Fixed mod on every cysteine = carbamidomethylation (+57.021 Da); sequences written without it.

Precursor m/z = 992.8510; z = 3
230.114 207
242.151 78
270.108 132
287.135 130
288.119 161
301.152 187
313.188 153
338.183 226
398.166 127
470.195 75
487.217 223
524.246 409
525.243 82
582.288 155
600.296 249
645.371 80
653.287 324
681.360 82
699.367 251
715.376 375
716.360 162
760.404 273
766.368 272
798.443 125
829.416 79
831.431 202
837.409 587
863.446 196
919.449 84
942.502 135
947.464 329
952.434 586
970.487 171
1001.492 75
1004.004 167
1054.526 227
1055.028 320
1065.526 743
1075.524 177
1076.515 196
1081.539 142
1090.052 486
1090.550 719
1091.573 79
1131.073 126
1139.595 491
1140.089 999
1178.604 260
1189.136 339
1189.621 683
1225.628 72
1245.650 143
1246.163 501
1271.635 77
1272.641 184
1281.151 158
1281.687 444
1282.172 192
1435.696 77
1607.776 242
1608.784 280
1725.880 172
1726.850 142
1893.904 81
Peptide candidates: {"GETQALVVATLGTKGDEQIIDALEGEYR": "99%"}
Modifications: none | Mass error: +7.5 ppm | Share of listed intensity explained: 70% | Bonds covered: 19 of 27 | Precursor neutral mass: 2975.531 Da
Ions assigned:
- 230.114: internal TQ
- 242.151: internal QI
- 270.108: b3-H2O
- 288.119: b3
- 301.152: internal TQA
- 313.188: internal QAL
- 338.183: y2
- 398.166: b4-H2O
- 470.195: b5-NH3
- 487.217: b5
- 524.246: y4
- 582.288: b6-H2O
- 600.296: b6
- 653.287: y5
- 681.360: b7-H2O
- 699.367: b7
- 766.368: y6
- 798.443: b8
- 837.409: y7
- 947.464: y17^2
- 952.434: y8
- 1004.004: y18^2
- 1054.526: y19^2
- 1055.028: y19^2 iso1
- 1065.526: y9
- 1081.539: y20-NH3^2
- 1090.052: y20^2
- 1090.550: y20^2 iso1
- 1131.073: y21-NH3^2
- 1139.595: y21^2
- 1140.089: y21^2 iso1
- 1178.604: y10
- 1189.136: y22^2
- 1245.650: y23^2
- 1272.641: y24-NH3^2
- 1281.151: y24^2
- 1435.696: y12
- 1607.776: y14
- 1608.784: y14 iso1
- 1893.904: y17

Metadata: Sample species: Burkholderia sp. H5.7(2011). Recorded for this sample: strain: SRS-46; genome: SAMN08567954; material: cells; treatment: untreated (no uranium); dose: 0 µM uranium; time: 1 day; medium: 4 M medium with 0.04% yeast extract. The proteins had been digested by trypsin. Analysis was carried out on Q Exactive.